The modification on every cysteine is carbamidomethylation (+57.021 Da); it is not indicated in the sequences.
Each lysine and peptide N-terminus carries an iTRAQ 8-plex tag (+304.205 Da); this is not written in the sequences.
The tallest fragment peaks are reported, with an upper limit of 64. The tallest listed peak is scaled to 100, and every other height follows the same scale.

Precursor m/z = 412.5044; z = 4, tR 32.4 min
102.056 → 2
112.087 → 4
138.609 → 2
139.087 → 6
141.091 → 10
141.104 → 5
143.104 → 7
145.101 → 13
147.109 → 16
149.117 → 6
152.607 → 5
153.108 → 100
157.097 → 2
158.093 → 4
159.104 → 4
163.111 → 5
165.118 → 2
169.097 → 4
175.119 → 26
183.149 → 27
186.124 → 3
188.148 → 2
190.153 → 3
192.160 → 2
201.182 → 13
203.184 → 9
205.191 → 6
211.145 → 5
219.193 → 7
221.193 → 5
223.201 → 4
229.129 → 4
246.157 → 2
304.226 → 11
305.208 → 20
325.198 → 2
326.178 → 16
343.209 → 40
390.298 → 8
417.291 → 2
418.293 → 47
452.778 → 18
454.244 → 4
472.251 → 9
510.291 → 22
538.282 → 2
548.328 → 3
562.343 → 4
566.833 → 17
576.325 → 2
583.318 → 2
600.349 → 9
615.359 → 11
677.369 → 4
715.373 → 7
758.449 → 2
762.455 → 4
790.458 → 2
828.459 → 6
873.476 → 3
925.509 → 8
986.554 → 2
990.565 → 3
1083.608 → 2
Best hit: LPLDKEPAR (prob. 99%)
Modified residues: only the fixed ones | Chemical formula: C60[13C]14H127N19[15N]2O20 | Mass error: -5.6 ppm | Backbone bonds with an ion: 8 of 8 | Measured neutral mass: 1645.988 Da
Peak labels: 175.119: y(1), 246.157: y(2), 343.209: y(3), 472.251: y(4), 452.778: y(5)^2, 510.291: y(6)^2, 566.833: y(7)^2, 615.359: y(8)^2, 418.293: b(1), 158.093: y(1)-NH3, 229.129: y(2)-NH3, 325.198: y(3)-H2O, 326.178: y(3)-NH3, 454.244: y(4)-H2O, 390.298: a(1), 790.458: int. LDKE, 102.056: imm. E, 112.087: imm. R-NH3

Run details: Organism(s): Capra hircus. The sample: strain: Anhui white goat; material: ovary; itraq mix: prepubertal and pubertal ovaries. Protease for the digest: trypsin. Acquisition was done on Q Exactive HF.